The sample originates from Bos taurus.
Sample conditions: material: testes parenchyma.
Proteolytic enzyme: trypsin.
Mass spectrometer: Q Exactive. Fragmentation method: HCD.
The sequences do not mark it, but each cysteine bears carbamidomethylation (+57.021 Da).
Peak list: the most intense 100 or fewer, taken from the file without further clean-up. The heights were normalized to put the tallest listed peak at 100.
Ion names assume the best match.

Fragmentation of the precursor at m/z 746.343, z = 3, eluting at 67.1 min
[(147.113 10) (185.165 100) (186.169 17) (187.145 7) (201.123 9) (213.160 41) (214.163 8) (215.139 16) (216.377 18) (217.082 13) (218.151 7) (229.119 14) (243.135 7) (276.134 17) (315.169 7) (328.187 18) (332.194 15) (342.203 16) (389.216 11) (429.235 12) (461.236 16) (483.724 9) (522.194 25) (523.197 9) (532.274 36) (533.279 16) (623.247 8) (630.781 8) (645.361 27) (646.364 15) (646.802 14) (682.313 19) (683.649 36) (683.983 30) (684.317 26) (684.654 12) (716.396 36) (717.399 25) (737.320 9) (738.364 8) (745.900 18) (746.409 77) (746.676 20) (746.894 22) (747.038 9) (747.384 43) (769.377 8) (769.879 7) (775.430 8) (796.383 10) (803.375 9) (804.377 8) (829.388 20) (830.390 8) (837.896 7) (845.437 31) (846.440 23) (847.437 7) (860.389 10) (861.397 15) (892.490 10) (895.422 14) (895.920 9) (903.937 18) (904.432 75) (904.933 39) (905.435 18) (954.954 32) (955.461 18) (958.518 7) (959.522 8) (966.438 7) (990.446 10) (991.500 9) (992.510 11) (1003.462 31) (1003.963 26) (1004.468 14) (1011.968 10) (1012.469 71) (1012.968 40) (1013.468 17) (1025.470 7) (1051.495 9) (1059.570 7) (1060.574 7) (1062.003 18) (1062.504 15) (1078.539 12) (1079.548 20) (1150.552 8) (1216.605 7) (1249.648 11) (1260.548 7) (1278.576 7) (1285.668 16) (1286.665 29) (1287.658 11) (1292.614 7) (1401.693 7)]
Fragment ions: 483.724 = y8++, 646.802 = y12++, 682.313 = y6, 683.649 = y18+++, 683.983 = y18+++ iso1, 684.317 = y18+++ iso2, 684.654 = y18+++ iso3, 829.388 = y7, 830.390 = y7 iso1, 966.438 = y8, 1292.614 = y12
Best hit: TSPYDHMLPSAAHFSEYAGR
Confidence: high, 90%
Modifications: none
Calculated monoisotopic mass: 2236.0008 Da
Backbone bonds with an ion: 5 of 19
From protein: Sulfurtransferase (MPST, A0A3Q1M9D2)
Protein's organism: Bos taurus